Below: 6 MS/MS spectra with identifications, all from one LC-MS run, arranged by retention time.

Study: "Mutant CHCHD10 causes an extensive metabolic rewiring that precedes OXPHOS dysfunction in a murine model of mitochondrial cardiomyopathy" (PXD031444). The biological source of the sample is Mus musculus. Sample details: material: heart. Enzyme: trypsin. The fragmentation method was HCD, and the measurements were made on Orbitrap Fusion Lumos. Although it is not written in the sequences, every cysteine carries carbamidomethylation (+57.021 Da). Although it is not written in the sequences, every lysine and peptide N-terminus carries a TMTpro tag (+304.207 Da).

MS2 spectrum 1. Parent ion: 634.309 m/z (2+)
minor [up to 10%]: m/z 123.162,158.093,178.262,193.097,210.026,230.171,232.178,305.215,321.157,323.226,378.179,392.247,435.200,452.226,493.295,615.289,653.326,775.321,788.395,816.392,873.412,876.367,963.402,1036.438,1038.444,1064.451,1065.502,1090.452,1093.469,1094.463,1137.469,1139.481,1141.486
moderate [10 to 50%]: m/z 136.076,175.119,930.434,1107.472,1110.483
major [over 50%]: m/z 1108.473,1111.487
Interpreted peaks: 136.076 -> Y immonium, 158.093 -> y1-17, 175.119 -> y1, 305.215 -> cleaved tag, 321.157 -> y2-17, 378.179 -> y3-17, 392.247 -> b1, 435.200 -> y4-17, 452.226 -> y4, 493.295 -> b2, 615.289 -> y5, 653.326 -> b3, 775.321 -> y6, 788.395 -> a4, 816.392 -> b4, 873.412 -> b5, 876.367 -> y7, 930.434 -> b6
Sequences that fit: {"STCYGGYR": 0.99}
Cleavages seen: 7 of 7 | Source protein: Fibrillin-1 (Fbn1, Q61554) | Location: 661-668 | Residues whose order the peaks leave open: none

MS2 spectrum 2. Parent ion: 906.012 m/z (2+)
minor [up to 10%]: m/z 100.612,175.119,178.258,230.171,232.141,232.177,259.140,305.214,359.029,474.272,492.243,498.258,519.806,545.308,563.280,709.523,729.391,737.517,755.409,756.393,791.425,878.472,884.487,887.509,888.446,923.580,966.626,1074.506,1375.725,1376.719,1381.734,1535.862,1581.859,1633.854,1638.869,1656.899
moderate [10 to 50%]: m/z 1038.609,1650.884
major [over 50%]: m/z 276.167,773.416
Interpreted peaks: 175.119 -> y1, 259.140 -> y2-17, 276.167 -> y2, 305.214 -> cleaved tag, 492.243 -> y4, 498.258 -> PLATD internal, 563.280 -> y5, 709.523 -> a1, 737.517 -> b1, 755.409 -> y7-18, 756.393 -> y7-17, 773.416 -> y7, 888.446 -> y8, 923.580 -> b3, 1038.609 -> b4, 1074.506 -> y10, 1535.862 -> b9
Sequences that fit: {"KGEDPLATDTR": 0.99}
Cleavages seen: 7 of 10 | Source protein: Titin (Ttn, A2ASS6) | Location: 21807-21817 | Residues whose order the peaks leave open: G2-E3, P5-L6, T8-D9

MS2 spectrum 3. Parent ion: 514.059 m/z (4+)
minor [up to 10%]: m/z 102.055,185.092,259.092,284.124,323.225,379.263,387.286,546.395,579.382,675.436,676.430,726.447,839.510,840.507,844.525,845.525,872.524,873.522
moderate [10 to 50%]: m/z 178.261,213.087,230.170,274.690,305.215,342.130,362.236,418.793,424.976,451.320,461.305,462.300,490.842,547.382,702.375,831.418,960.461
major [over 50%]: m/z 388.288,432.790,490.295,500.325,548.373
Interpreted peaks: 102.055 -> E immonium, 185.092 -> PD-28 internal, 213.087 -> PD internal, 259.092 -> EE internal, 274.690 -> y2(2+), 305.215 -> cleaved tag, 342.130 -> PDE internal, 362.236 -> b1, 451.320 -> y1, 462.300 -> a2, 490.295 -> b2, 490.842 -> y3(2+), 546.395 -> LK internal, 547.382 -> y4(2+), 548.373 -> y2, 675.436 -> ELK internal, 676.430 -> y6(2+), 702.375 -> b4, 831.418 -> b5, 960.461 -> b6
Sequences that fit: {"GQPDEELKPK": 0.99}
Cleavages seen: 8 of 9 | Source protein: Tyrosine--tRNA ligase, cytoplasmic (Yars1, Q91WQ3) | Location: 475-484 | Residues whose order the peaks leave open: P3-D4

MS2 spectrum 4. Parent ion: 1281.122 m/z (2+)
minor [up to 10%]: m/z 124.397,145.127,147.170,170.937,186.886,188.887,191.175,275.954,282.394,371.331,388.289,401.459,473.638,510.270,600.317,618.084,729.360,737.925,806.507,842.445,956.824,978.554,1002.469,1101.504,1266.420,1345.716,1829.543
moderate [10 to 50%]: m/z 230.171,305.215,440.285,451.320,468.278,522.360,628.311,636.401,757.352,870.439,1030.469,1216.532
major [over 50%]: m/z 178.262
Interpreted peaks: 305.215 -> cleaved tag, 440.285 -> a1, 451.320 -> y1, 468.278 -> b1, 522.360 -> y2, 600.317 -> a2, 628.311 -> b2, 636.401 -> y3, 729.360 -> a3, 757.352 -> b3, 806.507 -> y5, 842.445 -> a4, 870.439 -> b4, 978.554 -> y7, 1002.469 -> a5, 1030.469 -> b5, 1101.504 -> b6, 1216.532 -> b7, 1345.716 -> y10
Sequences that fit: {"YCELCADGYFGDAVNAK": 0.99}
Cleavages seen: 12 of 16 | Source protein: Laminin subunit alpha-2 (Lama2, Q60675) | Location: 893-909 | Residues whose order the peaks leave open: G8-F10, G11-D12, A13-V14

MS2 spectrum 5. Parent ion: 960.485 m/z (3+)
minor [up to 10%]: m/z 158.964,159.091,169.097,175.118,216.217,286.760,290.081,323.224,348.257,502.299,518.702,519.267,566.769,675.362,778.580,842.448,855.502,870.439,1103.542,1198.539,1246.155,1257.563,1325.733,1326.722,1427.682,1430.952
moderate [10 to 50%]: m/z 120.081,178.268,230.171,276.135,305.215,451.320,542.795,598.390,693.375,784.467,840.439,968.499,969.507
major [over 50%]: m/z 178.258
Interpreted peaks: 120.081 -> F immonium, 159.091 -> W immonium, 305.215 -> cleaved tag, 451.320 -> y1, 598.390 -> y2, 675.362 -> b4-18, 693.375 -> b4, 784.467 -> y3, 840.439 -> b5, 855.502 -> y4, 968.499 -> b6, 1257.563 -> b8, 1427.682 -> b10
Sequences that fit: {"ESATFQCEVAQPATEAAWFK": 0.90}
Cleavages seen: 9 of 19 | Source protein: Obscurin (Obscn, A2AAJ9) | Location: 346-365 | Residues whose order the peaks leave open: E1-T4, C7-E8, V9-A10, Q11-A16

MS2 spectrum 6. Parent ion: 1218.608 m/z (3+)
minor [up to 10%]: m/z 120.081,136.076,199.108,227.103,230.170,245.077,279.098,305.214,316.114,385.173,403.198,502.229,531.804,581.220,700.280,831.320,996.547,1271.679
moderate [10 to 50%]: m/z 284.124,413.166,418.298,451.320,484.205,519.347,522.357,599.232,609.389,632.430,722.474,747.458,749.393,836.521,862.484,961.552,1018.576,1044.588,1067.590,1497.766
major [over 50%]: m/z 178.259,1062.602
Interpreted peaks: 120.081 -> F immonium, 136.076 -> Y immonium, 199.108 -> TP internal, 227.103 -> PE internal, 245.077 -> DE internal, 279.098 -> DY internal, 284.124 -> PAD internal, 305.214 -> cleaved tag, 316.114 -> ADE internal, 385.173 -> TPAD internal, 413.166 -> PADE internal, 418.298 -> b1, 451.320 -> y1, 484.205 -> PADEA internal, 502.229 -> PEGFA internal, 519.347 -> b2, 522.357 -> y2, 599.232 -> PADEAD internal, 609.389 -> y3, 632.430 -> b3, 722.474 -> y4, 747.458 -> b4, 749.393 -> y11(2+), 836.521 -> y5, 862.484 -> b5, 961.552 -> b6, 996.547 -> y6, 1044.588 -> b7-18, 1062.602 -> b7, 1067.590 -> y7, 1271.679 -> y9, 1497.766 -> y11
Sequences that fit: {"LTIDDVTPADEADYSFVPEGFACNLSAK": 0.99}
Cleavages seen: 16 of 27 | Source protein: Myosin-binding protein C, cardiac-type (Mybpc3, O70468) | Location: 597-624 | Residues whose order the peaks leave open: P8-V17, P18-E19, G20-F21